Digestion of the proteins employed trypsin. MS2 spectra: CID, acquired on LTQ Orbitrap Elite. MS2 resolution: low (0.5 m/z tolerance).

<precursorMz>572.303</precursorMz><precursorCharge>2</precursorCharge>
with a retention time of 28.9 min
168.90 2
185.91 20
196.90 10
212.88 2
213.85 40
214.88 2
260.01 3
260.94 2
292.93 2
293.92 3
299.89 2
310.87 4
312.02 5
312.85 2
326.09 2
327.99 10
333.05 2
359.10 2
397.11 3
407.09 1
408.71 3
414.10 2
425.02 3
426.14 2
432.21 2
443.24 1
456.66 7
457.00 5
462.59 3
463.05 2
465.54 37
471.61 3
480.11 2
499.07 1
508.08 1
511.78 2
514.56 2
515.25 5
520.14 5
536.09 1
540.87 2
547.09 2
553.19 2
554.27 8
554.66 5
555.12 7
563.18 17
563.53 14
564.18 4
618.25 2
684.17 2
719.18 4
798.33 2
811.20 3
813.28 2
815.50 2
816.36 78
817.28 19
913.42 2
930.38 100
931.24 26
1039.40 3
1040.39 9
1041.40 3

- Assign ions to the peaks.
  185.91 [a2]; 196.90 [b2-NH3]; 213.85 [b2]; 310.87 [b3-NH3]; 327.99 [b3]; 333.05 [y3]; 397.11 [a4]; 408.71 [y8++]; 425.02 [b4]; 465.54 [y9++]; 515.25 [y10++]; 547.09 [y5]; 563.18 [parent-H2O++]; 618.25 [y6]; 719.18 [y7]; 798.33 [y8-H2O]; 811.20 [b8]; 816.36 [y8]; 817.28 [y8 M+1]; 930.38 [y9]; 931.24 [y9 M+1]

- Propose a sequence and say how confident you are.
  NVNPTADVSVK
Confidence in the match: 0.99
Could also be: none in contention

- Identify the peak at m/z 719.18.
  Peak at m/z 719.18, assigned y7: the last 7 residues (TADVSVK), charge 1+.

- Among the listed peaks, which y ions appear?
  y3, y5, y6, y7, y8, y9 and y10.

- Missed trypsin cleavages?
  None.